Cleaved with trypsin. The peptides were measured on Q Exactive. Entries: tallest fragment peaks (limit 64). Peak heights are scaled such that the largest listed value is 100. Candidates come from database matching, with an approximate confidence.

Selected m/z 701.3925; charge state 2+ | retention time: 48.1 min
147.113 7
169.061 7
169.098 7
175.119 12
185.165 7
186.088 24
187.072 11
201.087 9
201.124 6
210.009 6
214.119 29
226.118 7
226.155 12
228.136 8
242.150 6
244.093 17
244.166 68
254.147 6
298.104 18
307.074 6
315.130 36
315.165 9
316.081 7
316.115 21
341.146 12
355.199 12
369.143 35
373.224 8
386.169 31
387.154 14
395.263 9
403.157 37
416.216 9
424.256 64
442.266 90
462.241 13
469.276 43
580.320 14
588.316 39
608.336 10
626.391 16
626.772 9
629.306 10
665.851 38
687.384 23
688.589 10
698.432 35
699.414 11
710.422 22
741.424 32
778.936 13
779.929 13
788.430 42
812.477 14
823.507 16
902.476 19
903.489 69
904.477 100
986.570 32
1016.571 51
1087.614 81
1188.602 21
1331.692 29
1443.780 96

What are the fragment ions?
1087.614 -> y9 | 244.166 -> y2 | 469.276 -> y4 | 788.430 -> b7-NH3 | 986.570 -> y8 | 710.422 -> y6 | 823.507 -> y7 | 226.155 -> y2-H2O | 355.199 -> y3-NH3 | 416.216 -> b4 | 315.165 -> b3 | 147.113 -> y1

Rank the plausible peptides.
SNITYLLQPQPK (99%)

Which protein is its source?
ER membrane protein complex subunit 3 (CAALFM_C702470CA, A0A1D8PR41), residues 32 to 43.

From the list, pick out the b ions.
b3 and b4.

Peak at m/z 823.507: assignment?
m/z 823.507 is due to y7, that is, the last 7 residues (LLQPQPK), charge 1+.